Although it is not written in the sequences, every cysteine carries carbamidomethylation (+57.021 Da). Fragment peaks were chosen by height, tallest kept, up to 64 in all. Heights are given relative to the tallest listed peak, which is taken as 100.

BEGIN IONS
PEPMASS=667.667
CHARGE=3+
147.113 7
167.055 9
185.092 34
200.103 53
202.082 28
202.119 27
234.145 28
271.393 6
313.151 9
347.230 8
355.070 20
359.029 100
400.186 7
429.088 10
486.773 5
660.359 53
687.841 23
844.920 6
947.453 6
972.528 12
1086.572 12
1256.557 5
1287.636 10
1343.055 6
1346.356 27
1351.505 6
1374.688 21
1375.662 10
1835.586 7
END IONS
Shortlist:
1) [+42.0106]-AAQSNISGGSGGPSKPSELSK (prob. 99%)
PTMs: acetylation on the N-terminus; Chemical formula: C82H137N25O33; Precursor neutral mass: 1999.979 Da
Ions assigned:
y1 +K	147.11
y2 +S	234.15
y3 +L	347.23
y6 +PSE	660.36
y9 +PSK	972.53
y9^2	486.77
y11 +GG	1086.57
y14 +GGS	1287.64
y15 +S	1374.69
y15^2	687.84
y18^2 +SNI	844.92
b2 +[+42.0106]-AA	185.09
b3 +Q	313.15
b4 +S	400.19
AQ internal	200.10
SN internal	202.08

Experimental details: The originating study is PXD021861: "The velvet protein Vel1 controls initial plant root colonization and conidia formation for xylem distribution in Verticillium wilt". The sample was obtained from Verticillium dahliae JR2. Proteolysis was carried out with trypsin. Spectrometer: Q Exactive HF. Note that fragments of known charge are reported as if singly charged.